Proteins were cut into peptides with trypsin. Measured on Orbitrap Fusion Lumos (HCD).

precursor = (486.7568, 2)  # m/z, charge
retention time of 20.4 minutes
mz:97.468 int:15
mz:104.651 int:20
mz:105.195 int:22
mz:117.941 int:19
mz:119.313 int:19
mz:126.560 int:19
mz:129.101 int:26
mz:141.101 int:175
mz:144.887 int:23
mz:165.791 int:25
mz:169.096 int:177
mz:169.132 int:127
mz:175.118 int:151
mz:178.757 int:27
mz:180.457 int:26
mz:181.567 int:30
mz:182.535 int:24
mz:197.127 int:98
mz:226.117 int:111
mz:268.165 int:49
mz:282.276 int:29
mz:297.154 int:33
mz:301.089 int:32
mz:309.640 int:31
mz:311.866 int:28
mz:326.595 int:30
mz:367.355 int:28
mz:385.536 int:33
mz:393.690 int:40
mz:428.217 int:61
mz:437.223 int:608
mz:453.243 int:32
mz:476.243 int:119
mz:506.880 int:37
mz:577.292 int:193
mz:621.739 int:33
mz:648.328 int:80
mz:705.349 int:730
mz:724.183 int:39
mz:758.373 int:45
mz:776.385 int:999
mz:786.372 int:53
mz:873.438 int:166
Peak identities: {"175.118": "y1", "476.243": "y4", "577.292": "y5", "648.328": "y6", "705.349": "y7", "776.385": "y8", "873.438": "y9", "437.223": "y9^2+", "197.127": "b2", "268.165": "b3", "758.373": "y8-H2O", "428.217": "y9-H2O^2+", "169.132": "a2", "141.101": "int PA-CO", "169.096": "int PA", "226.117": "int PAG", "297.154": "int PAGA"}
Best hit: VPAGATSVDR - 0.99
Monoisotopic mass: 971.5036 Da
Error: -4.7 ppm
Intensity explained: 84%
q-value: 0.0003
Residues the ladder does not order: S7-D9